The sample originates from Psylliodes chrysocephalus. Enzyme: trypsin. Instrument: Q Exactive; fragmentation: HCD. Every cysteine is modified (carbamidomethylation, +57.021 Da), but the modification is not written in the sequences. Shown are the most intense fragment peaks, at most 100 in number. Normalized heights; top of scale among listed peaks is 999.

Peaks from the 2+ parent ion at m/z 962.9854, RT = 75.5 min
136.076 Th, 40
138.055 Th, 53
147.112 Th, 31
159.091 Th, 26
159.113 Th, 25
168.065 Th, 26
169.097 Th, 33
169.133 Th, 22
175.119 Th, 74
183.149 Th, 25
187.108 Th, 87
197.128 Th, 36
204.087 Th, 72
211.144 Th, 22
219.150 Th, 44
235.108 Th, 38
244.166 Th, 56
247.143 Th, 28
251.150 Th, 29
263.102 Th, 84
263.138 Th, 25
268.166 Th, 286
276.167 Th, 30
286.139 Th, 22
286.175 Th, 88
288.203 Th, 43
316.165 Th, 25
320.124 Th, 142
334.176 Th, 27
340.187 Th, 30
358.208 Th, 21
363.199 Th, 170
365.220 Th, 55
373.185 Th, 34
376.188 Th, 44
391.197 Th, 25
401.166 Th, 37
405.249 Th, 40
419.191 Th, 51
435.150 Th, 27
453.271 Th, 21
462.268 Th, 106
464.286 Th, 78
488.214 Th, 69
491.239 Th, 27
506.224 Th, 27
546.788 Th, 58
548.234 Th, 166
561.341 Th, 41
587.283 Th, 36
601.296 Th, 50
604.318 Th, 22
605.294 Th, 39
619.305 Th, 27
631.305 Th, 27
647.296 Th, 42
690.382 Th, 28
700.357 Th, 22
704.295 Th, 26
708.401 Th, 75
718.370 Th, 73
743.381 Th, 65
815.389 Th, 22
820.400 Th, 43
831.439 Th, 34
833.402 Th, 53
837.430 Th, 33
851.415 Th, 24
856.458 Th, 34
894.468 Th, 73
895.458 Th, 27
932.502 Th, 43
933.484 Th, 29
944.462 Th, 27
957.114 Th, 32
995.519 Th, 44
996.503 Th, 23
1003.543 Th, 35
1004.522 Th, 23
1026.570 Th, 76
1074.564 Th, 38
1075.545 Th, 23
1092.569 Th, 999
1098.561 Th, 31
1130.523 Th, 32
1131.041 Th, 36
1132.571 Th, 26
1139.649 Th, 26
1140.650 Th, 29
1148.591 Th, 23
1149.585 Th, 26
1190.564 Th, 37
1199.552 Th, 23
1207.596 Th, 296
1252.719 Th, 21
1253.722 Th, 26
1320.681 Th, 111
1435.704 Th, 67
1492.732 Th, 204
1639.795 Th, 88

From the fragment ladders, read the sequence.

A neutral mass of 1923.956 Da follows from the precursor at m/z 962.9854 with charge 2+.

Take water plus a proton (19.018) as the start and read the y series from the C-terminus:
y1 175.119: +156.101 = R
y2 276.167: +101.048 = T
y3 363.199: +87.032 = S
y4 462.268: +99.069 = V
y5 561.341: +99.073 = V
y6 708.401: +147.060 = F
y 894.468: +186.067 = possibly W, or A + D, or E + G
y 995.519: +101.051 = T
y 1092.569: +97.050 = P
y 1207.596: +115.027 = D
y 1320.681: +113.085 = L/I
y 1435.704: +115.023 = D
y 1492.732: +57.028 = G
y 1639.795: +147.063 = F
Subtracting the last y ion from MH+: 285.17 = a gap of unknown composition

b series (read from the N-terminus; start 1.007, a proton):
b2 187.108: +186.101 = possibly S + V
b3 286.175: +99.067 = V
b 605.294: +319.119 = a gap of unknown composition
b 833.402: +228.108 = possibly D + L/I, or E + V, or M + P

The steps fix (186.101 Da)VFGDLDPT(186.067 Da)FVVSTR, where a mass stands for residues that they leave open. I and L are not distinguished.

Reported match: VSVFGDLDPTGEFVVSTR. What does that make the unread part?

Gap 186.101 -> VS (186.100)
Gap 186.067 -> GE (186.064)
Total: 1923.958 Da calculated, 1923.956 Da from the precursor.

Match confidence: very strong
Fragment annotation:
y1	175.119
y2	276.167
y3	363.199
y4	462.268
y5	561.341
y6	708.401
y8	894.468
y9	995.519
y10	1092.569
y10^2	546.788
y11	1207.596
y12	1320.681
y13	1435.704
y14	1492.732
y15	1639.795
y15^2	820.400
b2	187.108
b3	286.175
b6	605.294
b8	833.402
y10-H2O	1074.564
y10-NH3	1075.545
y11-NH3	1190.564
b2-H2O	169.097
b3-H2O	268.166
b6-H2O	587.283
b8-H2O	815.389
b12-H2O	1199.552
a2	159.113
internal VF-CO	219.150
internal VF	247.143
internal GDL	286.139
internal SVF-H2O	316.165
internal FGD	320.124
internal SVF	334.176
internal EFV	376.188
internal SVFG	391.197
internal GDLD	401.166
internal VFGD	419.191
internal PTGEFV	631.305